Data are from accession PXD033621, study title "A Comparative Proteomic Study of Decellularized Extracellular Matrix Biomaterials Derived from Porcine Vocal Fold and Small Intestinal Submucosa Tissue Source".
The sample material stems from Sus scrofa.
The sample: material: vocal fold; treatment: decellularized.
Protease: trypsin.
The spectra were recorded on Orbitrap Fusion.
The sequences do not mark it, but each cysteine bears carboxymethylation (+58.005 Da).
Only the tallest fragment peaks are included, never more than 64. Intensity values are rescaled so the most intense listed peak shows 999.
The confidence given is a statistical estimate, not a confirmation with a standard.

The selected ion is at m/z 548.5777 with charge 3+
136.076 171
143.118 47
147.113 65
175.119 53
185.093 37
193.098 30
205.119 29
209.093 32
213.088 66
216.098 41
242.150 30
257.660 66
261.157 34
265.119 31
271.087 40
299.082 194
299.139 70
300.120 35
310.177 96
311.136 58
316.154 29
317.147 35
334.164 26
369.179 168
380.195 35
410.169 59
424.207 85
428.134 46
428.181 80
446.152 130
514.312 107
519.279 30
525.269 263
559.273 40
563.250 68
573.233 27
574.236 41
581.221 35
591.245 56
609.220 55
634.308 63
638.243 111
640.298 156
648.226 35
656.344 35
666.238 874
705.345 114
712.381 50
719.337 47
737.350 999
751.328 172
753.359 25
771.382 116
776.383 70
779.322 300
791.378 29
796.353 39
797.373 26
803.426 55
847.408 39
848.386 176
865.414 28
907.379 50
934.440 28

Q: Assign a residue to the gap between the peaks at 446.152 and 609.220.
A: That is a gap of 163.068, so it matches tyrosine (Y) (residue mass 163.063).

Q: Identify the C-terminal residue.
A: Lysine, written K.

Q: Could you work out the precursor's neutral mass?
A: Multiplying (m/z − 1.00728) by 3 gives a neutral mass of 1642.711 Da.

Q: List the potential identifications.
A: HCFYGLQPDSQYK
Certainty: 0.99

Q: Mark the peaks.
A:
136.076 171 imm Y
143.118 47 ?
147.113 65 y1
175.119 53 ?
185.093 37 int(PD-CO)
193.098 30 ?
205.119 29 ?
209.093 32 ?
213.088 66 int(PD)
216.098 41 int(SQ)
242.150 30 int(LQ)
257.660 66 ?
261.157 34 ?
265.119 31 ?
271.087 40 a2
299.082 194 b2
299.139 70 ?
300.120 35 int(PDS)
310.177 96 y2
311.136 58 ?
316.154 29 ?
317.147 35 ?
334.164 26 ?
369.179 168 y6++
380.195 35 ?
410.169 59 ?
424.207 85 y7-H2O++
428.134 46 ?
428.181 80 int(QPDS)
446.152 130 b3
514.312 107 ?
519.279 30 ?
525.269 263 y4
559.273 40 ?
563.250 68 ?
573.233 27 ?
574.236 41 ?
581.221 35 a4
591.245 56 int(PDSQY)
609.220 55 b4
634.308 63 ?
638.243 111 a5
640.298 156 y5
648.226 35 b5-H2O
656.344 35 ?
666.238 874 b5
705.345 114 ?
712.381 50 ?
719.337 47 y6-H2O
737.350 999 y6
751.328 172 a6
753.359 25 ?
771.382 116 ?
776.383 70 ?
779.322 300 b6
791.378 29 ?
796.353 39 ?
797.373 26 ?
803.426 55 ?
847.408 39 ?
848.386 176 y7-NH3
865.414 28 y7
907.379 50 b7
934.440 28 ?